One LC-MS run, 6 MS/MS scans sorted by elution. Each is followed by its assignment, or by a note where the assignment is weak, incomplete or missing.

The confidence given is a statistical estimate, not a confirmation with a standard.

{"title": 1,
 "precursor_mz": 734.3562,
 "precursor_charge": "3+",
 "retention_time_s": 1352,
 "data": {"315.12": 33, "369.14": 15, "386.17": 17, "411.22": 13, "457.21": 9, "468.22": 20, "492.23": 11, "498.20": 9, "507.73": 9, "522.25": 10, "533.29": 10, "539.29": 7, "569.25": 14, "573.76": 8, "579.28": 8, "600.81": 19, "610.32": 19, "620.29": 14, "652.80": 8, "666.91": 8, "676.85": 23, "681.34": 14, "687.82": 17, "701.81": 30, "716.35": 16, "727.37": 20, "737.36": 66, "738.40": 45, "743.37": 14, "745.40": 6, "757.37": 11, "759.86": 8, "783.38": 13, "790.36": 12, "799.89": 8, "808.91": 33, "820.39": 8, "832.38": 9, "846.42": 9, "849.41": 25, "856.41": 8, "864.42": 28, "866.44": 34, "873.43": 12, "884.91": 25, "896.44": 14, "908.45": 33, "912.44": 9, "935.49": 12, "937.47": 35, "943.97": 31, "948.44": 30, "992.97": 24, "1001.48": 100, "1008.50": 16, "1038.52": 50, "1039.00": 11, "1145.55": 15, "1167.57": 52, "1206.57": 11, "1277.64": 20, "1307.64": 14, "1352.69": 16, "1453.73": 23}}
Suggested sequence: AQDAAQYTK[Carbamidomethyl]ETAQGAAQYTK, 0.75 or AQDAAQYTKE[Carbamidomethyl]TAQGAAQYTK, 0.15
The peaks do not settle the modification site.
Precursor neutral mass: 2200.047 Da
Peaks accounted for for the first candidate: 369.14 is b4-NH3; 386.17 is b4; 411.22 is y3; 457.21 is b5; 573.76 is b10-NH3²⁺; 579.28 is int(YTK[Carbamidomethyl]E); 610.32 is y5; 676.85 is y12²⁺; 727.37 is y13²⁺; 799.89 is y14-H2O²⁺; 808.91 is y14²⁺; 849.41 is y8-NH3; 864.42 is y15-NH3²⁺; 866.44 is y8; 908.45 is y16²⁺; 937.47 is y9; 943.97 is y17²⁺; 992.97 is y18-NH3²⁺; 1001.48 is y18²⁺; 1038.52 is y10; 1167.57 is y11; 1352.69 is y12; 1453.73 is y13

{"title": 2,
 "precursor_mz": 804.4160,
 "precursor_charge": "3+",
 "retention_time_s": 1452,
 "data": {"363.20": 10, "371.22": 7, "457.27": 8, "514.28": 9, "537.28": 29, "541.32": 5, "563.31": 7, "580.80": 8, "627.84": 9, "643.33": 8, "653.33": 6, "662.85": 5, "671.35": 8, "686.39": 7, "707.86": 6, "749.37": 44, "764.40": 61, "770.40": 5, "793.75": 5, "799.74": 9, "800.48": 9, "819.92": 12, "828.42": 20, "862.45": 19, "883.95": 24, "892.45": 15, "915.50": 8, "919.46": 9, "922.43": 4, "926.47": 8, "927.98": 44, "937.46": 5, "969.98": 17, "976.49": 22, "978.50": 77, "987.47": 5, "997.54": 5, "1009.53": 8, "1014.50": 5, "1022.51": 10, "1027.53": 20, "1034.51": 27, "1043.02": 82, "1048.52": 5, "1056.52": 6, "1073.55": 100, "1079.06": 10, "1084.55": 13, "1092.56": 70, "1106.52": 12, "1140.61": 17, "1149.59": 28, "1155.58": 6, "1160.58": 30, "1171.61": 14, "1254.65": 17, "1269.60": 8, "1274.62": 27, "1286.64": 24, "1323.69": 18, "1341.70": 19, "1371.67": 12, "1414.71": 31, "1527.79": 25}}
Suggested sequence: INVETAQQLQN[Deamidated]QQDNRGNIVK, 0.75 or INVETAQQLQNQQ[Deamidated]DNRGNIVK, 0.15
The peaks do not settle the modification site.
Precursor neutral mass: 2410.226 Da
Peaks accounted for for the first candidate: 707.86 is y12²⁺; 764.40 is y13²⁺; 800.48 is y7; 819.92 is y14-NH3²⁺; 828.42 is y14²⁺; 883.95 is y15-NH3²⁺; 892.45 is y15²⁺; 915.50 is y8; 919.46 is y16-NH3²⁺; 927.98 is y16²⁺; 969.98 is b17²⁺; 978.50 is y17²⁺; 997.54 is b9; 1034.51 is y18-NH3²⁺; 1043.02 is y18²⁺; 1092.56 is y19²⁺; 1149.59 is y20²⁺; 1171.61 is y10; 1269.60 is y11-NH3; 1286.64 is y11; 1414.71 is y12; 1527.79 is y13

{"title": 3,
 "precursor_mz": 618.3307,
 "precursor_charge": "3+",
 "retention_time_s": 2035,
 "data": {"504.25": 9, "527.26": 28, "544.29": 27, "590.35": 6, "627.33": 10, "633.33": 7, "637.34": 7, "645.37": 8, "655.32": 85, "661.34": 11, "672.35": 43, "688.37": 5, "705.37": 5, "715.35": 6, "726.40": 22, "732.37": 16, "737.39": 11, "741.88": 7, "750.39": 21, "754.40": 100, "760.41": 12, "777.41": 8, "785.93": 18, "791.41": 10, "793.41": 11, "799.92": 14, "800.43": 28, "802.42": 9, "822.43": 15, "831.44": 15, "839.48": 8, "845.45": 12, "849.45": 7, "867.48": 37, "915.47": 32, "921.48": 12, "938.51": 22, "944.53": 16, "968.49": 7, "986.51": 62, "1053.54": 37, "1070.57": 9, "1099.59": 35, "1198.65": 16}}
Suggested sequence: HIEFQVLADKFGNVVH, 0.99
Mods: none
Precursor neutral mass: 1851.970 Da
Peaks accounted for: 504.25 is int(EFQV); 527.26 is b4; 627.33 is a5; 655.32 is b5; 672.35 is y6; 726.40 is a6; 737.39 is y13²⁺; 741.88 is b13-NH3²⁺; 750.39 is b13²⁺; 754.40 is b6; 791.41 is b14-NH3²⁺; 793.41 is y14-NH3²⁺; 799.92 is b14²⁺; 800.43 is y7; 839.48 is a7; 849.45 is b15²⁺; 867.48 is b7; 915.47 is y8; 921.48 is b8-NH3; 938.51 is b8; 968.49 is y9-H2O; 986.51 is y9; 1053.54 is b9; 1099.59 is y10; 1198.65 is y11

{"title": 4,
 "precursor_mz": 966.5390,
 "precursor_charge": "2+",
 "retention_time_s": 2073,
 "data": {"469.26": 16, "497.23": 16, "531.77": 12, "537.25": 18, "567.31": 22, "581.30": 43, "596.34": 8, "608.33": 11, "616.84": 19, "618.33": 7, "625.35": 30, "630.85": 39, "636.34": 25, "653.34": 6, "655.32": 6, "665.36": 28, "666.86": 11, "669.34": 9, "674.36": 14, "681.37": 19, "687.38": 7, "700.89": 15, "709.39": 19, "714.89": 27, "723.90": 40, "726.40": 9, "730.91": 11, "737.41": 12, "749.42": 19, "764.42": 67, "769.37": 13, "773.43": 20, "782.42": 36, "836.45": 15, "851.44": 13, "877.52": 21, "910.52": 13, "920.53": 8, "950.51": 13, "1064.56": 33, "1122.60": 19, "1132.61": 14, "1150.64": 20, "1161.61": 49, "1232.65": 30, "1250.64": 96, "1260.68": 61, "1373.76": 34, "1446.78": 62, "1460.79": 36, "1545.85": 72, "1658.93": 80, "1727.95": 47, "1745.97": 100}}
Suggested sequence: IATPVNWKPDQPVVISPA, 0.99
Mods: none
Precursor neutral mass: 1931.063 Da
Peaks accounted for: 567.31 is y11-NH3²⁺; 596.34 is b6; 616.84 is b11-H2O²⁺; 625.35 is int(PVNWK); 636.34 is int(PDQPVV); 665.36 is b12-H2O²⁺; 674.36 is b12²⁺; 714.89 is b13-H2O²⁺; 723.90 is b13²⁺; 764.42 is b7-H2O; 773.43 is b14²⁺; 782.42 is b7; 910.52 is b8; 1122.60 is b10; 1150.64 is y11; 1232.65 is b11-H2O; 1250.64 is b11; 1446.78 is b13; 1545.85 is b14; 1658.93 is b15; 1727.95 is b16-H2O; 1745.97 is b16

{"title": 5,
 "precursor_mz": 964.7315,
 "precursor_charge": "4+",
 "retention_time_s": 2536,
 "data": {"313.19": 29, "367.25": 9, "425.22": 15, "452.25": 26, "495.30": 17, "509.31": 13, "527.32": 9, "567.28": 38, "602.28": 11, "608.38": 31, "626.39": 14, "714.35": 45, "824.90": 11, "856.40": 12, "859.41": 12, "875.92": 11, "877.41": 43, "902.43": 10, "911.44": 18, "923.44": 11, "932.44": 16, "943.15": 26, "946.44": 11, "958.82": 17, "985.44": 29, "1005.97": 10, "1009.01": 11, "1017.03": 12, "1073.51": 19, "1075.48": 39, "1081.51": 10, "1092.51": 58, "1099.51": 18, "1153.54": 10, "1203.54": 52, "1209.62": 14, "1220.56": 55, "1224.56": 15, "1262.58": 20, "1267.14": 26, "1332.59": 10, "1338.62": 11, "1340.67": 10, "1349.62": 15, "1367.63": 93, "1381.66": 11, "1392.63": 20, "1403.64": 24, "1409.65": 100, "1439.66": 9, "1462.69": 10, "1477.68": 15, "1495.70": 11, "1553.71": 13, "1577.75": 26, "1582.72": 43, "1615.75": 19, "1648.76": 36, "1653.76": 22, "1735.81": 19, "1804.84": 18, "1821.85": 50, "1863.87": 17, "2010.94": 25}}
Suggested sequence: LAQITVPVNNPGNYKDYFPAASQFQQSYFN[Deamidated]GFTK, 0.90
Mods: deamidation on N30
Precursor neutral mass: 3854.897 Da
Peaks accounted for: 313.19 is b3; 425.22 is int(PVNN); 452.25 is y4; 509.31 is b5-H2O; 527.32 is b5; 567.28 is y5; 608.38 is b6-H2O; 626.39 is b6; 714.35 is y6; 859.41 is y7-H2O; 877.41 is y7; 902.43 is y16-H2O²⁺; 911.44 is y16²⁺; 946.44 is y8-H2O; 1009.01 is b18-H2O²⁺; 1075.48 is y9-NH3; 1092.51 is y9; 1203.54 is y10-NH3; 1220.56 is y10; 1349.62 is y11-H2O; 1367.63 is y11; 1403.64 is y24²⁺; 1477.68 is y12-H2O; 1495.70 is y12; 1582.72 is y13; 1615.75 is y28²⁺; 1653.76 is y14; 1821.85 is y16

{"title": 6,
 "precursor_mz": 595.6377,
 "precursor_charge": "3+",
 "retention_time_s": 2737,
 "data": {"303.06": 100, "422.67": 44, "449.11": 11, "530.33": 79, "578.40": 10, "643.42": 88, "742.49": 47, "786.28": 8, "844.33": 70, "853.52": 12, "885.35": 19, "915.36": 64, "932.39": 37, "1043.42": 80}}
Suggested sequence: NLWSGFDAQVIAQALK and an aluminium ion in place of three protons (+23.958 Da), position not fixed by the fragments, 0.40
Precursor neutral mass: 1783.891 Da
Peaks accounted for: 530.33 is y5; 643.42 is y6; 742.49 is y7; 844.33 is b7; 853.52 is y8-NH3; 915.36 is b8; 1043.42 is b9

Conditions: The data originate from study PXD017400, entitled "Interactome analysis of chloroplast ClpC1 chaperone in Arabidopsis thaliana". Organism of origin: Arabidopsis thaliana. Sample conditions: material: rosette leaf, StrepTactin affinity eluate. Digestion of the proteins employed trypsin. Analysis was carried out on Q Exactive.